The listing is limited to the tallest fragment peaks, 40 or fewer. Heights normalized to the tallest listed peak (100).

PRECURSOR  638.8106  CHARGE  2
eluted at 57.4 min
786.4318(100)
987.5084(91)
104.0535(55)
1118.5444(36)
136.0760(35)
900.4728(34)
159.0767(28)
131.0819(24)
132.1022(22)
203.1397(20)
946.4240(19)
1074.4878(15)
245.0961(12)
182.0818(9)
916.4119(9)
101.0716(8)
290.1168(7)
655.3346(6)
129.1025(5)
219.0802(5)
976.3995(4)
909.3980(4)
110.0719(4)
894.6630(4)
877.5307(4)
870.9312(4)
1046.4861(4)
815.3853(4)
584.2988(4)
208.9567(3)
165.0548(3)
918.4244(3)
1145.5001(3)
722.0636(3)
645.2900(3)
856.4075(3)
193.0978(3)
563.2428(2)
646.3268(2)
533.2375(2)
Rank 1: SAMSNPRAMQAL
Posterior probability: 99%
Lower-ranked matches: none
Neutral mass: 1275.607 Da
Order not shown by the fragments: S1-A2, P6-A8
Ion assignments: 101.0716 = immonium Q | 104.0535 = immonium M | 131.0819 = a2+ | 132.1022 = y1+ | 159.0767 = b2+ | 203.1397 = y2+ | 219.0802 = internal MS | 290.1168 = b3+ | 584.2988 = internal PRAMQ | 655.3346 = internal PRAMQA | 786.4318 = y7+ | 815.3853 = b8+ | 900.4728 = y8+ | 918.4244 = a9+ | 946.4240 = b9+ | 987.5084 = y9+ | 1046.4861 = a10+ | 1074.4878 = b10+ | 1118.5444 = y10+

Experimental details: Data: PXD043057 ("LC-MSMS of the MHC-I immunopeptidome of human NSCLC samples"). Taxonomy: Homo sapiens. Conditions of this sample: material: lung tumor tissue; clinical group: non-small cell lung carcinoma; extract: MHC class I immunoprecipitation (W6/32), eluted peptides. A protease was not used on the sample before the peptides were measured. Mass spectrometer used: orbitrap.